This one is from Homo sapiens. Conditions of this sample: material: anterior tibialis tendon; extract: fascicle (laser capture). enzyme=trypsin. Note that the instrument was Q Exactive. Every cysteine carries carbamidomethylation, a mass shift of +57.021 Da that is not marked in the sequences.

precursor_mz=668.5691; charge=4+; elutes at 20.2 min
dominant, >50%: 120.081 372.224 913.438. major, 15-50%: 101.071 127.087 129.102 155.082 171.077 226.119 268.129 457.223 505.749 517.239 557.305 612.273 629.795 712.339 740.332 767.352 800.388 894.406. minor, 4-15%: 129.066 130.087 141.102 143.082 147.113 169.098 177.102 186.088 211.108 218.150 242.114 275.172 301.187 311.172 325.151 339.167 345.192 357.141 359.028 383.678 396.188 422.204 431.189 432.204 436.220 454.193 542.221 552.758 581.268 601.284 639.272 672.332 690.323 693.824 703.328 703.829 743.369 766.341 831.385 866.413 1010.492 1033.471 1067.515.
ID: GAPGDRGEPGPP[Oxidation]GPAGFAGPP[Oxidation]GADGQPGAK
Estimated confidence: moderate
Peak identities: y1 (147.11); y2 (218.15); y3 (275.17); y4 (372.22); y6 (557.31); y7 (672.33); y8 (743.37); y9 (800.39); y10 (913.44); y10^2+ (457.22); y11 (1010.49); y11^2+ (505.75); y12 (1067.52); b2 (129.07); b3 (226.12); b8 (740.33); b10 (894.41); b12^2+ (552.76); b13^2+ (581.27); b14^2+ (629.80); b16^2+ (693.82); b17^2+ (767.35); b19^2+ (831.39); y1-18 (129.10); y1-17 (130.09); a2 (101.07); a8 (712.34); a10 (866.41); internal PG-28 (127.09); internal AP-28 (141.10); internal P[Oxidation]G-28 (143.08); internal PG (155.08); internal AP (169.10); internal P[Oxidation]G (171.08); internal GQ (186.09); internal PP[Oxidation] (211.11); internal P[Oxidation]GA (242.11); internal GPP[Oxidation] (268.13); internal GPP[Oxidation]G (325.15); internal P[Oxidation]GPA (339.17); internal P[Oxidation]GAD (357.14); internal P[Oxidation]GPAG (396.19); internal PGPP[Oxidation]G (422.20); internal PP[Oxidation]GPA (436.22); internal PP[Oxidation]GAD (454.19); internal P[Oxidation]GADGQ (542.22); internal PGDRGE (612.27); imm F (120.08)